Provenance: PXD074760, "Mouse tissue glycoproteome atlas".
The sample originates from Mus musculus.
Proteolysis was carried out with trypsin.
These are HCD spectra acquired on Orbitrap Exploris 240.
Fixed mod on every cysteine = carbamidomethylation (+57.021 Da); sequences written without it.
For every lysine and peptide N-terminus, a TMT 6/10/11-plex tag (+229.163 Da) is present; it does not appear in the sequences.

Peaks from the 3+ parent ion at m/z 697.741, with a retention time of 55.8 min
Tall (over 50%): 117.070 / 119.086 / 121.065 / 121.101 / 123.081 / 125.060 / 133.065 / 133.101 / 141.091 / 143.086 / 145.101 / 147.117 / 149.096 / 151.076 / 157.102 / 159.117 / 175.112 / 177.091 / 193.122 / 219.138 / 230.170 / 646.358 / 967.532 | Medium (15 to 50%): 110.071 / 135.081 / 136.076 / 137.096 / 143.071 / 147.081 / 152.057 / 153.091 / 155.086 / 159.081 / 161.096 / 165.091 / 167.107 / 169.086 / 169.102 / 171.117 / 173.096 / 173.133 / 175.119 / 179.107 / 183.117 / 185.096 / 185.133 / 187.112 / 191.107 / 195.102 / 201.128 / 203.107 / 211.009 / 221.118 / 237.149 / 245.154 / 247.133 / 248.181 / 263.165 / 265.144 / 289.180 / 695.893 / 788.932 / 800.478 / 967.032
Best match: SALACSKDVWILNR
Confidence: fairly confident, 90%
Modified residues: only the fixed ones
Calculated monoisotopic mass: 2090.1712 Da
Bonds covered: 4 of 13
From protein: Aminopeptidase N (Anpep, P97449)
Protein positions: 829-842
Taxon: Mus musculus
Observed mass: 2090.201 Da
Annotated peaks: y1 at 175.119; whole tag at 230.170; b8++ at 646.358; b9++ at 695.893; b10++ at 788.932; y6 at 800.478